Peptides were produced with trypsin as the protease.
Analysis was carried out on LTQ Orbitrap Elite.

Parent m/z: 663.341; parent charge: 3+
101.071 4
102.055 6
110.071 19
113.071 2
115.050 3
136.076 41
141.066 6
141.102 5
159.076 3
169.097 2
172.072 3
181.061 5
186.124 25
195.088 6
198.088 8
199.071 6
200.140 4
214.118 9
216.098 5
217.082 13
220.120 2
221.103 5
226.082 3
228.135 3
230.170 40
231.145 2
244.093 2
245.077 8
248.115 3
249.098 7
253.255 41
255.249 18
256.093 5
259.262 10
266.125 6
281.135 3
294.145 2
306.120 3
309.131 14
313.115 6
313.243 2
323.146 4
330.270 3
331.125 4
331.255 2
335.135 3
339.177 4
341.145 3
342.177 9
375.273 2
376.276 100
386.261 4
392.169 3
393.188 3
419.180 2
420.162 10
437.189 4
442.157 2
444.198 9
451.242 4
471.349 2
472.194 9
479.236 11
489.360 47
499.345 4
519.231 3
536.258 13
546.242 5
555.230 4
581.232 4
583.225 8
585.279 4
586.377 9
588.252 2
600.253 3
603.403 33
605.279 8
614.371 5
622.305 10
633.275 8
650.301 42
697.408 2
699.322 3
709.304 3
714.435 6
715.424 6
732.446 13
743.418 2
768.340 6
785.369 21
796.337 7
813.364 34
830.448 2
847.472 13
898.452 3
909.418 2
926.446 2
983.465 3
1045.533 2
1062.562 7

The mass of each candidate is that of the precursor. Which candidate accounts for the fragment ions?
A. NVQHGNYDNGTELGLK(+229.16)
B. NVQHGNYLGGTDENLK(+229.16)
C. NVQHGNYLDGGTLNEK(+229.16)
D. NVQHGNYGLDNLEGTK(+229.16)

B
b and y ions matched to peaks: 8 for A, 14 for B, 10 for C and 8 for D.

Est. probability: 99%
Peak identities: {"y1": 376.276, "y2": 489.360, "y3": 603.403, "y4": 732.446, "y5": 847.472, "y8": 1062.562, "b2": 214.118, "b3": 342.177, "b4": 479.236, "b5": 536.258, "b6": 650.301, "b7": 813.364, "b8": 926.446, "b9": 983.465, "y2-H2O": 471.349, "y3-NH3": 586.377, "y4-H2O": 714.435, "y4-NH3": 715.424, "y5-NH3": 830.448, "y8-NH3": 1045.533, "b5-NH3": 519.231, "b6-NH3": 633.275, "b7-NH3": 796.337, "b8-NH3": 909.418, "a2": 186.124, "a4": 451.242, "a6": 622.305, "a7": 785.369, "a8": 898.452, "int GG": 115.050, "int GT-H2O": 141.066, "int GT": 159.076, "int GN": 172.072, "int HG": 195.088, "int GGT-H2O": 198.088, "int TD-H2O": 199.071, "int VQ-CO": 200.140, "int GGT": 216.098, "int TD": 217.082, "int EN-H2O": 226.082, "int VQ": 228.135, "int EN": 244.093, "int DE": 245.077, "int QH": 266.125, "int HGN": 309.131, "int QHG": 323.146, "int GGTD": 331.125, "int GNY": 335.135, "int QHGN": 437.189, "int HGNY": 472.194, "Imm-Q": 101.071, "Imm-E": 102.055, "Imm-H": 110.071, "Imm-Y": 136.076, "cleaved tag": 230.170}